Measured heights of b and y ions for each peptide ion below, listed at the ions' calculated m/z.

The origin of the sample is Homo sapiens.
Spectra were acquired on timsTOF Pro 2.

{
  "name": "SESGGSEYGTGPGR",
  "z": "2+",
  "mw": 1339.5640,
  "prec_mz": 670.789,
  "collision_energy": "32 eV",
  "msms": [[1124.497,17,"y12"],[1037.465,23,"y11"],[1012.385,10,"b11"],[980.443,73,"y10"],[955.364,46,"b10"],[923.422,40,"y9"],[836.390,33,"y8"],[797.295,9,"b8"],[707.347,62,"y7"],[634.231,29,"b7"],[544.284,100,"y6"],[487.262,43,"y5"],[418.157,25,"b5"],[386.215,87,"y4"],[361.135,10,"b4"],[329.193,18,"y3"],[304.114,12,"b3"],[232.140,23,"y2"],[217.082,34,"b2"]]
}

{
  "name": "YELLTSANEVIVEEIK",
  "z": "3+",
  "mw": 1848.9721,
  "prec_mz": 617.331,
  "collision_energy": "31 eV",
  "msms": [[829.503,16,"y7"],[730.435,37,"y6"],[620.329,18,"b5"],[617.350,63,"y5"],[536.798,100,"y9^2"],[518.282,32,"y4"],[406.197,32,"b3"]]
}

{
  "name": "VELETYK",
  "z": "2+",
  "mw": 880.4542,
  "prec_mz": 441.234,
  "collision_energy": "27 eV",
  "msms": [[782.393,84,"y6"],[653.350,100,"y5"],[540.266,51,"y4"],[411.224,29,"y3"],[342.202,15,"b3"],[310.176,38,"y2"],[229.118,21,"b2"]]
}

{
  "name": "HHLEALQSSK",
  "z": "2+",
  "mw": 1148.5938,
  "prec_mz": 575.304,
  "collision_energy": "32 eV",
  "msms": [[1003.496,26,"b9"],[875.483,46,"y8"],[829.432,14,"b7"],[762.399,14,"y7"],[701.373,100,"b6"],[633.357,66,"y6"],[588.289,30,"b5"],[562.320,57,"y5"],[517.252,13,"b4"],[449.235,41,"y4"],[321.177,76,"y3"],[275.125,78,"b2"],[234.145,16,"y2"]]
}

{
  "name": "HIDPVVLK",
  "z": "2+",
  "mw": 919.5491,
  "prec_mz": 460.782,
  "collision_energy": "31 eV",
  "msms": [[783.497,19,"y7"],[670.413,19,"y6"],[661.367,31,"b6"],[562.298,90,"b5"],[555.386,44,"y5"],[463.230,29,"b4"],[366.177,100,"b3"],[359.265,24,"y3"],[260.197,64,"y2"],[251.150,58,"b2"]]
}